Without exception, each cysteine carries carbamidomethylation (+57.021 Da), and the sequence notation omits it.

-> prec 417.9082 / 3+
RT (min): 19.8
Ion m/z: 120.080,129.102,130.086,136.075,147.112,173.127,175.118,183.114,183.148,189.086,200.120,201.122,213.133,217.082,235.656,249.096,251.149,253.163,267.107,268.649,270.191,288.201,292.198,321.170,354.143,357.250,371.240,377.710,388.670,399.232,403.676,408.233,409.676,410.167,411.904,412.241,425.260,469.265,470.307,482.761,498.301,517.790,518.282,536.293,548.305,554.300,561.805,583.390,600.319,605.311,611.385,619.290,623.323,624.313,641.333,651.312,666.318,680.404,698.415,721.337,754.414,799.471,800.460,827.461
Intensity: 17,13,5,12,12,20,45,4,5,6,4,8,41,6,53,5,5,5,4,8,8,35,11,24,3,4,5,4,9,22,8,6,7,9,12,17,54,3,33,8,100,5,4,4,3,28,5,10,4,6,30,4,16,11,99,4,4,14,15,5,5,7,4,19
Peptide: LREVISEHIR (90%)
Monoisotopic mass: 1250.7095 Da
Intensity explained: 75%
Precursor neutral mass: 1250.703 Da
Fragment assignments: 175.118 = y1 +R, 288.201 = y2 +I, 425.260 = y3 +H, 213.133 = y3(2+), 554.300 = y4 +E, 641.333 = y5 +S, 321.170 = y5(2+), 754.414 = y6 +I, 377.710 = y6(2+), 270.191 = b2 +LR, 399.232 = b3 +E, 200.120 = b3(2+), 498.301 = b4 +V, 611.385 = b5 +I, 698.415 = b6 +S, 827.461 = b7 +E, 482.761 = b8(2+) +H, 408.233 = y3-17, 536.293 = y4-18, 268.649 = y4-18(2+), 623.323 = y5-18, 253.163 = b2-17, 680.404 = b6-18, 371.240 = a3, 470.307 = a4, 583.390 = a5, 411.904 = prec-18(3+), 173.127 = int IS-28, 189.086 = int SE-28, 201.122 = int IS, 217.082 = int SE, 249.096 = int EH-18, 251.149 = int HI, 267.107 = int EH, 412.241 = prec-18(3+) iso1

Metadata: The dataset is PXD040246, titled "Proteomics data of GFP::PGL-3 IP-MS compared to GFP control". Sample origin: Caenorhabditis elegans. Experimental condition: material: embryos; treatment: heat stress (26 °C); extract: GFP-Trap immunoprecipitation. The protease used was trypsin. Setup: Orbitrap Exploris 480, HCD.